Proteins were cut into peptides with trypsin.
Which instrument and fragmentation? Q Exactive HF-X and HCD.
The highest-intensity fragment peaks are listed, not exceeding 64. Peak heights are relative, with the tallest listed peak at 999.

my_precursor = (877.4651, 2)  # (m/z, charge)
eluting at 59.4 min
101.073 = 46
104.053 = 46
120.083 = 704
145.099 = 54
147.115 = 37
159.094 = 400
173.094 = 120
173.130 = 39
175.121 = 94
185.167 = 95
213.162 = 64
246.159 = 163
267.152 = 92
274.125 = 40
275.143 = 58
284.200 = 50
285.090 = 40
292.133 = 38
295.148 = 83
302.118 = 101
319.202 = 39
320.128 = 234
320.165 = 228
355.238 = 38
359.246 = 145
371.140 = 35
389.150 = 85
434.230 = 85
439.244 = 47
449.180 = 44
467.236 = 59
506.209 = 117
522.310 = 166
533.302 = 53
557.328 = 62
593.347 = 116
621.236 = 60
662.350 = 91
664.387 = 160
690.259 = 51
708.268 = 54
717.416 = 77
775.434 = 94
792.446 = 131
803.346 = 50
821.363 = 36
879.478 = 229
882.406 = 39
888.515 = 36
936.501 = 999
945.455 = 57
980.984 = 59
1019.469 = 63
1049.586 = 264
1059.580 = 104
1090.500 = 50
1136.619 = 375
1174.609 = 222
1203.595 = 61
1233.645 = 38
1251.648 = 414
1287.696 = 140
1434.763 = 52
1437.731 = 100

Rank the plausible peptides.
1. TAFFLNGDLIEVDATK | 99%

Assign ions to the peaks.
120.083,immonium F
320.165,b3
1174.609,y11
1287.696,y12
173.094,b2
775.434,y7
662.350,y6
434.230,y4
467.236,b4
145.099,a2
533.302,y5
1434.763,y13
319.202,y3
147.115,y1
888.515,y8
Another precursor seems to contribute: IVAAMALAGSENSLVLAHAAYDETGR, 3+, precursor 877.46. Ions: y1 175.121, b2 213.162, b3 284.200, b4 355.238, y8 882.406, y9 1019.469, y10 1090.500, y11 1203.595